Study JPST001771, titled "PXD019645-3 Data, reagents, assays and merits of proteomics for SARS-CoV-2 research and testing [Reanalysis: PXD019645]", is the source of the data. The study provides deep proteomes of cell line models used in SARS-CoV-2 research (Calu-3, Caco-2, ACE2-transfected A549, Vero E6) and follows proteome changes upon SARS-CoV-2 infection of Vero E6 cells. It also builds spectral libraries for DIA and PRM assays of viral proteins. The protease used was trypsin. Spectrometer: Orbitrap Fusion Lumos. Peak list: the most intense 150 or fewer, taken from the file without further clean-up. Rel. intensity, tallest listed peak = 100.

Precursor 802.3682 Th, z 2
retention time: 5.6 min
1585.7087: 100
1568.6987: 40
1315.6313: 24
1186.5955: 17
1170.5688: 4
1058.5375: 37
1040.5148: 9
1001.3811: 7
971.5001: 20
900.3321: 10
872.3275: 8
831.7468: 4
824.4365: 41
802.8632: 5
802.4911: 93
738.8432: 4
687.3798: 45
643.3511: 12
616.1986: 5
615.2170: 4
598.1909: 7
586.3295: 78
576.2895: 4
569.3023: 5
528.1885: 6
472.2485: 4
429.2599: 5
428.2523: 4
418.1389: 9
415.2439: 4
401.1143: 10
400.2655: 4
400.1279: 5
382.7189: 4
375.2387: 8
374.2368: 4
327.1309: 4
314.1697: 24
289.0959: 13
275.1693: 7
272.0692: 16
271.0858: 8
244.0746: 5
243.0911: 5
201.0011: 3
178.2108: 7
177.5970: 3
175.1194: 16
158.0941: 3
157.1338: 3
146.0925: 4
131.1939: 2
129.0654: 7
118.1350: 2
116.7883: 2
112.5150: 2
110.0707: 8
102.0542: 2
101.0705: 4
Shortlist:
1. QC(cam)EQSFHTPNSLR [99%]
Modifications: carbamidomethylation on C2
Explained intensity: 50%
Bonds covered: 9 of 12
Observed mass: 1602.722 Da
Order taken from the database: Q1-C2, P9-N10, S11-L12
Fragment ions:
175.12 → y1
375.24 → y3
586.33 → y5
687.38 → y6
824.44 → y7
971.50 → y8
1058.54 → y9
1186.60 → y10
1315.63 → y11
289.10 → b2
418.14 → b3
158.09 → y1-17
472.25 → y4-17
569.30 → y5-17
271.09 → b2-18
272.07 → b2-17
400.13 → b3-18
401.11 → b3-17
528.19 → b4-18
615.22 → b5-18
616.20 → b5-17
900.33 → b7-17
1001.38 → b8-17
101.07 → a1
102.05 → Imm-E
110.07 → Imm-H